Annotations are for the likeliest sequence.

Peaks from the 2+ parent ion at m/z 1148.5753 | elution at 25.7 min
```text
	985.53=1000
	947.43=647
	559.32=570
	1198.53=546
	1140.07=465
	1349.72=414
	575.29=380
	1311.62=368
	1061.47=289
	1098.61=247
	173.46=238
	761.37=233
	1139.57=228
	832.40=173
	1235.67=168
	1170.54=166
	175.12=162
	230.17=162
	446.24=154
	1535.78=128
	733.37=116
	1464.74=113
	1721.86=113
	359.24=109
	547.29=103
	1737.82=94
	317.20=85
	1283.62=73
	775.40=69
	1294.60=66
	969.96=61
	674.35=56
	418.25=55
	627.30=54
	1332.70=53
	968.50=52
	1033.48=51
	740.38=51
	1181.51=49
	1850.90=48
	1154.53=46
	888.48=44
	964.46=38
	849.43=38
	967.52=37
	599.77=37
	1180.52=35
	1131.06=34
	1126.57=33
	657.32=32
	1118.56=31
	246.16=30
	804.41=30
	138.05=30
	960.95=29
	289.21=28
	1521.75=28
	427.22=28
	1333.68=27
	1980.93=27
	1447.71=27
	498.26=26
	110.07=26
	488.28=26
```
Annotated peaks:
imm H	110.07
y1	175.12
intact tag	230.17
y2	246.16
a1	289.21
b1	317.20
y3	359.24
a2	418.25
internal PLTD	427.22
b2	446.24
y4	488.28
internal PLTDA	498.26
a3	547.29
y5	559.32
b3	575.29
internal PLTDAE	627.30
y6-NH3	657.32
y6	674.35
a4	733.37
b4	761.37
y7	775.40
a5	804.41
b5	832.40
y8	888.48
b6	947.43
b15-NH3++	960.95
y9-H2O	967.52
y9-NH3	968.50
y9	985.53
a7	1033.48
b7	1061.47
y10	1098.61
precursor-H2O++	1139.57
precursor-NH3++	1140.07
a8	1170.54
b8-H2O	1180.52
b8-NH3	1181.51
b8	1198.53
y11	1235.67
a9	1283.62
b9-NH3	1294.60
b9	1311.62
y12-NH3	1332.70
y12	1349.72
y13-NH3	1447.71
y13	1464.74
b11	1521.75
y14	1535.78
y15	1721.86
b13	1737.82
y16	1850.90
Putative peptide: [+229.1629]-SEEWADNHLPLTDAELAR, probability 99%
Molecular formula: C97[13C]4H155N26[15N]O34 | Theoretical neutral mass: 2295.1334 Da | Precursor mass error: +1.1 ppm | Matched intensity: 92% | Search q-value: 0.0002 | Source protein: Perilipin-3 (PLIN3, O60664) | Species: Homo sapiens | Order not shown by the fragments: none

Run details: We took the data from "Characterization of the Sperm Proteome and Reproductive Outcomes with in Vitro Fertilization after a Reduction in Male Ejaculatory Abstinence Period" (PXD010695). Species sampled: Homo sapiens. Sample conditions: material: sperm from semen; clinical group: normal. The enzyme used for digestion was trypsin. Instrument and fragmentation method: Orbitrap Fusion, HCD.